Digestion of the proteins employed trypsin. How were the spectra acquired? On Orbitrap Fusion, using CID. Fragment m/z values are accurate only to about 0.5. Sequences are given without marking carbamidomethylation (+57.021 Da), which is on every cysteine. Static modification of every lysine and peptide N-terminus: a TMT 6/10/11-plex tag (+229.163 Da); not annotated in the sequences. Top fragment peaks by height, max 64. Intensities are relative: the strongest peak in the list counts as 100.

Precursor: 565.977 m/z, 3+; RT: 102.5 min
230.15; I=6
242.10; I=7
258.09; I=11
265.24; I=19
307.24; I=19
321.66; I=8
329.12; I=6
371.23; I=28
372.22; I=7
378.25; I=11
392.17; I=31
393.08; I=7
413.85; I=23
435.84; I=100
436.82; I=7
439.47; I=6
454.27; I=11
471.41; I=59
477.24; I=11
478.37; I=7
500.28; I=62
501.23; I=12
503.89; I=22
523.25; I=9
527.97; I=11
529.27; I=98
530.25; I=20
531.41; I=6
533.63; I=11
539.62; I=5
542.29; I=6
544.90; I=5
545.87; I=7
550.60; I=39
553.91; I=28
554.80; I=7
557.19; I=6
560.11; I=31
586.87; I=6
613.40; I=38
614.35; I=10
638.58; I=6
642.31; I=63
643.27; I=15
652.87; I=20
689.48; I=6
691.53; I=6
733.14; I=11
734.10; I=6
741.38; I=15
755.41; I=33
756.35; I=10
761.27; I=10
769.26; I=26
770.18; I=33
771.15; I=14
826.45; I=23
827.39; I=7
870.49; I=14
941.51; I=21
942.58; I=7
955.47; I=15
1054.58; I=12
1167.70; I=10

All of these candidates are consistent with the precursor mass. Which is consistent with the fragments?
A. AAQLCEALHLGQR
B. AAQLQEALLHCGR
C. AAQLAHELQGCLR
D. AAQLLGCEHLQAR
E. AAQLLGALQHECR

B. Matched ions (b and y): 5 for A, 23 for B, 5 for C, 5 for D and 5 for E.

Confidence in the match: 0.99
Peak labels: y4++ = 265.24, b4++ = 307.24, y5++ = 321.66, b5++ = 371.23, y6++ = 378.25, y3 = 392.17, y3 iso1 = 393.08, y7++ = 413.85, b6++ = 435.84, b7++ = 471.41, b3 = 500.28, b3 iso1 = 501.23, b8++ = 527.97, y4 = 529.27, y4 iso1 = 530.25, y9++ = 542.29, precursor-H2O+++ = 560.11, b4 = 613.40, b4 iso1 = 614.35, y5 = 642.31, y5 iso1 = 643.27, b10++ = 652.87, y12-H2O++ = 689.48, b11++ = 733.14, b5 = 741.38, y6 = 755.41, y6 iso1 = 756.35, b12++ = 761.27, y7 = 826.45, y7 iso1 = 827.39, b6 = 870.49, b7 = 941.51, b7 iso1 = 942.58, y8 = 955.47, b8 = 1054.58, b9 = 1167.70